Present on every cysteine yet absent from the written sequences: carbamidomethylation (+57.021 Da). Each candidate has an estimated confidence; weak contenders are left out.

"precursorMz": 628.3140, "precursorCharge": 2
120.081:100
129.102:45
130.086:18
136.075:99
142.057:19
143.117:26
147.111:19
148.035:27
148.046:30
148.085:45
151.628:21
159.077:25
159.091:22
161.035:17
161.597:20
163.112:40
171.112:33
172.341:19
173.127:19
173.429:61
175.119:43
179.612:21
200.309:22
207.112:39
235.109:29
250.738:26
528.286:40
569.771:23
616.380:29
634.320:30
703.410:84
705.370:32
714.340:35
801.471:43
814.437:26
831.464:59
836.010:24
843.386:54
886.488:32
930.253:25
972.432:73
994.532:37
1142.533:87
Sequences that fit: {"IGIEEADSFFK": 0.99}
Calculated mass: 1254.6132 Da | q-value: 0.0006 | Protein: BLOC-2 complex member HPS3 (HPS3, Q969F9) | Position in protein: 754-764 | Protein's organism: Homo sapiens | Precursor neutral mass: 1254.613 Da
Fragment matches:
y1: 147.111
y4: 528.286
y6: 714.340
y7: 843.386
y8: 972.432
y10: 1142.533
b2: 171.112
y1-H2O: 129.102
y1-NH3: 130.086
a2: 143.117
F immonium: 120.081

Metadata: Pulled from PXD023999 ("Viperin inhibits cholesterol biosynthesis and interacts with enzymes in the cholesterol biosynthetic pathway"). The sample analysed here came from Homo sapiens. Sample conditions: strain: HEK293T; material: cells; genotype: 3x-FLAG empty vector; treatment: anti-FLAG pull-down; extract: anti-FLAG immunoprecipitation. The proteins were cleaved with trypsin. The mass spectrometer used was Orbitrap Fusion, with HCD as the fragmentation method.